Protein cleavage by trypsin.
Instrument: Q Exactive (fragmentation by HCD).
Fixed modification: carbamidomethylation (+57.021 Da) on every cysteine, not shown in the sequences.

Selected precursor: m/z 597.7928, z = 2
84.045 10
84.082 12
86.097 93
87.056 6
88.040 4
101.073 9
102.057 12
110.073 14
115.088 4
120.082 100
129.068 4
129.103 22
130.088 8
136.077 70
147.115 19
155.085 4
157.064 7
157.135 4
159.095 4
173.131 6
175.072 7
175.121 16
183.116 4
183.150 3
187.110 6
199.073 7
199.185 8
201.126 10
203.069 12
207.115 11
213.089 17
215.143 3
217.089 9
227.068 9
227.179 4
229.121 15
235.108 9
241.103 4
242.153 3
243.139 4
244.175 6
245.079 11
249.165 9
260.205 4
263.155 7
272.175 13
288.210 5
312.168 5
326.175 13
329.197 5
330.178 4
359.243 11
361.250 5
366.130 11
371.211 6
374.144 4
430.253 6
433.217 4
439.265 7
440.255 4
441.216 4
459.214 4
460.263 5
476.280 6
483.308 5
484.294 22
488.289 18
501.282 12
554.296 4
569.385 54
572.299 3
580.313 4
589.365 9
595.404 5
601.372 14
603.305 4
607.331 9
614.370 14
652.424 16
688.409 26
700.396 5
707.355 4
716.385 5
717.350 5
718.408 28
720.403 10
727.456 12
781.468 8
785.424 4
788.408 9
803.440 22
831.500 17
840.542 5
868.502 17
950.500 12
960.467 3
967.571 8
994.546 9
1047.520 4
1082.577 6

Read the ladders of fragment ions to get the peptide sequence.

Since the precursor at m/z 597.7928 has charge 2+, its neutral mass is 1193.571 Da.

Take water plus a proton (19.018) as the start and read the y series from the C-terminus:
y1 175.121: +156.103 = R
y2 288.210: +113.089 = L/I
y3 359.243: +71.033 = A
y4 488.289: +129.046 = E
y5 601.372: +113.083 = L/I
y6 688.409: +87.037 = S
y7 803.440: +115.031 = D
y8 950.500: +147.060 = F
Beyond the last y ion, up to the whole peptide (MH+): 244.08 = a gap that may be D + E, or M(+15.99) + P (this step gives no order)

Sequence with mass gaps: {244.08}FDSLEALR. Each L may be isoleucine.

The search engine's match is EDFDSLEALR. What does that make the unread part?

244.08 Da is ED, whose residues add up to 244.070.
The peptide's calculated mass is 1193.556 Da.

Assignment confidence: firm, 99%
Explained peaks: {"84.05": "immonium E-18", "86.10": "immonium L/I", "88.04": "immonium D", "102.06": "a1", "120.08": "immonium F", "175.12": "y1", "227.07": "b2-18", "245.08": "b2", "288.21": "y2", "359.24": "y3", "374.14": "b3-18", "488.29": "y4", "601.37": "y5", "688.41": "y6", "785.42": "y7-18", "803.44": "y7", "950.50": "y8", "1047.52": "y9-18"}